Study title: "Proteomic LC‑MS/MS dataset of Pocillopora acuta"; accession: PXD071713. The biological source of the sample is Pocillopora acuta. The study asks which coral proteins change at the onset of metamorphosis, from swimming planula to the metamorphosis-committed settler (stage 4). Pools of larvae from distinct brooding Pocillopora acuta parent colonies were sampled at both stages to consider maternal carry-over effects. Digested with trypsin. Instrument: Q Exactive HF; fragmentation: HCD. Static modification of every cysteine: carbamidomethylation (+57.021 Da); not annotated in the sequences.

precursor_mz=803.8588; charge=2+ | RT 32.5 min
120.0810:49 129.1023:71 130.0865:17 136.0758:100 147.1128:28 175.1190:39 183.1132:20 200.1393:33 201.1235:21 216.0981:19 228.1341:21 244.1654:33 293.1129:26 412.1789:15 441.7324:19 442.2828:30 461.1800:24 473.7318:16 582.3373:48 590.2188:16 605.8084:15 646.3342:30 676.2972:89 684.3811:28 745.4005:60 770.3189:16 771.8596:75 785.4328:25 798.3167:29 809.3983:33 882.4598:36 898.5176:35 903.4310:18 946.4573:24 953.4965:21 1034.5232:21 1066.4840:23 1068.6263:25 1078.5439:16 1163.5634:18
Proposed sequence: (pyro)-QWYEAHYGM(ox)PLGR
Assignment confidence: very strong, 99%
Molecular formula: C74H99N19O20S
Calculated mass: 1605.7034 Da
Cleavages seen: 6 of 12
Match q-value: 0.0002
Precursor neutral mass: 1605.703 Da
Residues the ladder does not order: Q1-Y3, G8-G12
Peak annotations: 136.0758 (imm Y), 175.1190 (y1), 441.7324 (y8-CH4SO++), 461.1800 (b3), 473.7318 (y8++), 582.3373 (y6-CH4SO), 590.2188 (b4), 646.3342 (y6), 745.4005 (y7-CH4SO), 771.8596 (precursor-CH4SO++), 798.3167 (b6), 809.3983 (y7), 882.4598 (y8-CH4SO), 946.4573 (y8), 953.4965 (y9-CH4SO)